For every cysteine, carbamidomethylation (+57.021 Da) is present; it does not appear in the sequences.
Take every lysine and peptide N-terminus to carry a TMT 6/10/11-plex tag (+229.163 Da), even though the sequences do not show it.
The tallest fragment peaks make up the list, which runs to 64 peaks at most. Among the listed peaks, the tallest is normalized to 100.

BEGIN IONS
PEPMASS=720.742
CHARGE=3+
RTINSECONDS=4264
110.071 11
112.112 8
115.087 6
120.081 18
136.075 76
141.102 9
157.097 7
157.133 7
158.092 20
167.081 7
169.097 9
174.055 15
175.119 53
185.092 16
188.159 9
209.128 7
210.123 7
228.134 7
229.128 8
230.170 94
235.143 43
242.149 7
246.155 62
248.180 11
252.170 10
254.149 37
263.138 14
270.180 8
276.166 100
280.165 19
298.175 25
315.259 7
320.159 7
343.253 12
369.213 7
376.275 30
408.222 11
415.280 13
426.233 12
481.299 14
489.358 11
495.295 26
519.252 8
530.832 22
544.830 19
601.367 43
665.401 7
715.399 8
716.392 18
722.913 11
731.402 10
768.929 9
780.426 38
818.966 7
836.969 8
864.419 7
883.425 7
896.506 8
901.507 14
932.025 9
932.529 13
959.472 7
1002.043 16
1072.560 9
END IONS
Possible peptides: {"LKECVLQDDLLEAR": "confident, 99%"}
Chemical formula: C88[13C]8H164N22[15N]2O29S; Monoisotopic mass: 2159.2026 Da; Intensity explained: 39%; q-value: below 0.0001; Observed mass: 2159.204 Da
Assigned peaks: 158.092 (y1-NH3), 175.119 (y1), 229.128 (y2-NH3), 230.170 (cleaved tag), 246.155 (y2), 315.259 (a1), 343.253 (b1), 415.280 (b3 2+), 495.295 (b4 2+), 544.830 (b5 2+), 601.367 (y5), 665.401 (b7 2+), 716.392 (y6), 722.913 (b8 2+), 780.426 (b9 2+), 836.969 (b10 2+), 959.472 (y8), 1072.560 (y9)

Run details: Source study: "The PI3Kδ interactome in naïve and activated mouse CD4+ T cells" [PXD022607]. The sample was prepared from Mus musculus. Sample details: material: CD4+ T cell blasts; extract: streptavidin affinity purification; mixed: p110δ-AviTag vs control pull-down, unstimulated vs TCR-stimulated. For digestion, trypsin was used. Acquired on Q Exactive Plus with HCD.